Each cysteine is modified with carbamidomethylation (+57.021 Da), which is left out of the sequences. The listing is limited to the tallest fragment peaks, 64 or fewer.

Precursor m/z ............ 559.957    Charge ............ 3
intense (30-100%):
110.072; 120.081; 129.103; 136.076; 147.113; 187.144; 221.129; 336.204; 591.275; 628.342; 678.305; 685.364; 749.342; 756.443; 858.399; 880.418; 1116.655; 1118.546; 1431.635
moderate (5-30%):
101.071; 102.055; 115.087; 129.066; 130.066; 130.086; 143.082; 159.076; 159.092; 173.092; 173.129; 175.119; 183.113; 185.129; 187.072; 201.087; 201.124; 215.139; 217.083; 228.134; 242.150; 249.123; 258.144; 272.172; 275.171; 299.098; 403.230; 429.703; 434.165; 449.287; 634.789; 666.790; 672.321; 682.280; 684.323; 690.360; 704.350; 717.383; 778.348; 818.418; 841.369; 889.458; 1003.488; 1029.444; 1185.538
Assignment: VVHLSDNDLGPQGAQK
Certainty: 99%
Modifications: none
Chemical formula: C71H116N22O25
Explained intensity: 29%
Backbone bonds with an ion: 8 of 15
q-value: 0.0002
Protein's organism: Trypanosoma brucei
Order taken from the database: V1-H3, S5-D8, P11-Q12, G13-A14
Ions assigned: y1 +K 147.11, y2 +Q 275.17, y4 +GA 403.23, y6 +PQ 628.34, y7 +G 685.36, b3 +VVH 336.20, b4 +L 449.29, b8 880.42, y1-H2O 129.10, y1-NH3 130.09, y2-NH3 258.14, immonium Q 101.07, immonium H 110.07

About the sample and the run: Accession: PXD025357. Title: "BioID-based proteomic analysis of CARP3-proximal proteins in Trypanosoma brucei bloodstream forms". In terms of species, the sample is from Trypanosoma brucei. Sample details: material: cells; time: bloodstream form. Enzyme used for proteolysis: trypsin. Acquisition was done on Q Exactive. The software merged each recognised isotope cluster into one peak at charge 1.